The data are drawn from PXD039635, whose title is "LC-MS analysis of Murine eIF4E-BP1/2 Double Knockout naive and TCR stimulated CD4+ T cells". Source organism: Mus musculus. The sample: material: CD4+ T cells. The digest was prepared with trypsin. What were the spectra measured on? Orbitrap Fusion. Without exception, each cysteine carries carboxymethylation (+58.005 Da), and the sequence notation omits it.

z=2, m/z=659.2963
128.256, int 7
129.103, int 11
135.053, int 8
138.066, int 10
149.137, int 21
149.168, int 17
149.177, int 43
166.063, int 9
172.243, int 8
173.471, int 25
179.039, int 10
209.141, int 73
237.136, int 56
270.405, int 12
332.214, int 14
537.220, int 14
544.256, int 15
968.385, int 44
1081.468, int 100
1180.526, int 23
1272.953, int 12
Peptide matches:
  HVLTGSADNSCR - 0.90
Mods: only the fixed ones
Chemical formula: C51H84N18O21S
Monoisotopic mass: 1316.5779 Da
Precursor error: +0.1 ppm
Intensity explained: 58%
Backbone bonds with an ion: 3 of 11
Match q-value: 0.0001
From protein: Eukaryotic translation initiation factor 3 subunit I (Eif3i, Q9QZD9)
Position in protein: 66-77
Taxon: Mus musculus
Observed mass: 1316.578 Da
Residues the ladder does not order: T4-R12
Annotated peaks:
968.39	y9
1081.47	y10
1180.53	y11
237.14	b2
332.21	b3-H2O
209.14	a2